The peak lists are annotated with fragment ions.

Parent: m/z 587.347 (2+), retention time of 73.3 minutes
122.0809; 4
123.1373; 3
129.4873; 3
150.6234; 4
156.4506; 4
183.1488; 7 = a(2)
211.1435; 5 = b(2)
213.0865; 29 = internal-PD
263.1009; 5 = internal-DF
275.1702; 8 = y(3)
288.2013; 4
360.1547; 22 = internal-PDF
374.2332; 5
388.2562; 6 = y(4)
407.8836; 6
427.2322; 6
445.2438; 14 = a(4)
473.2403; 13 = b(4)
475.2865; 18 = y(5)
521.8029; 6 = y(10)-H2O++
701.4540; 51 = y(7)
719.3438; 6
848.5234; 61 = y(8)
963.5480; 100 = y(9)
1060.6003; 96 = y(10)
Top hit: LPDFILSLGAK 99%
Modifications: none; Formula: C56H92N12O15; Theoretical neutral mass: 1172.6805 Da; Explained intensity: 91%; Precursor neutral mass: 1172.679 Da

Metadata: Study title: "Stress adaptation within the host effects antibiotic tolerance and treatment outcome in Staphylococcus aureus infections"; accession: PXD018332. The sample originates from Staphylococcus aureus. The sample: extract: insoluble protein fraction, trypsin digest. The digest was prepared with trypsin. Spectra from Q Exactive.